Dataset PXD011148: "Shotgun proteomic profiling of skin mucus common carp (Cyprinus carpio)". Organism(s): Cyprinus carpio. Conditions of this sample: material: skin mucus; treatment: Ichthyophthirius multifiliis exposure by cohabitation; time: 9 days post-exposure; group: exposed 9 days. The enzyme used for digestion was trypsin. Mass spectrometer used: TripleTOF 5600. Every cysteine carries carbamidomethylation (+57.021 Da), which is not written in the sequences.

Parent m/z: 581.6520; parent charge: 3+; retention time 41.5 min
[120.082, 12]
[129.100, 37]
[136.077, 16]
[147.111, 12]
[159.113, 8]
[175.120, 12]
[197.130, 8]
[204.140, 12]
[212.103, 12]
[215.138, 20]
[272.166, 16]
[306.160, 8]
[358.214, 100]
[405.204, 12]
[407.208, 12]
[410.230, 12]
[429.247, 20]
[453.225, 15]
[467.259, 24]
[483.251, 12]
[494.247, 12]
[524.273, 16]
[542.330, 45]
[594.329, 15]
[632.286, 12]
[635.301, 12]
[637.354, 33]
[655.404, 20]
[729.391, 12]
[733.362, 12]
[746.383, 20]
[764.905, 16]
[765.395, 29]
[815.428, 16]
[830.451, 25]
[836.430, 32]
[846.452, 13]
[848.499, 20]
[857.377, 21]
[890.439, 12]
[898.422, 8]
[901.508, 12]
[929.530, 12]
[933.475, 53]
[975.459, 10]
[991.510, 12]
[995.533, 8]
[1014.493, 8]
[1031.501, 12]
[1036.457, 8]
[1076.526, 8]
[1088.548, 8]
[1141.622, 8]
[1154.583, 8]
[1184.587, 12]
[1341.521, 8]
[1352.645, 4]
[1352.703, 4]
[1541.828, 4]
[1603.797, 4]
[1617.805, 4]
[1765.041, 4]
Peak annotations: Imm-F 120.082; y(1) 147.111; b(2)-H2O 197.130; PGG internal 212.103; b(2) 215.138; y(4) 358.214; y(5) 429.247; y(6) 542.330; b(6)-H2O 594.329; y(7) 655.404; y(15)(2+) 764.905; y(16)(2+) 815.428; b(8) 846.452; b(10) 1088.548; b(11)-NH3 1184.587
Leading candidate: ITKPGDFSNQLLAPGGK
Posterior probability: 99%
PTMs: none | Chemical formula: C78H127N21O24 | Cleavages seen: 8 of 16 | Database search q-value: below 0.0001 | Residues the ladder does not order: K3-S8, N9-Q10, P14-G16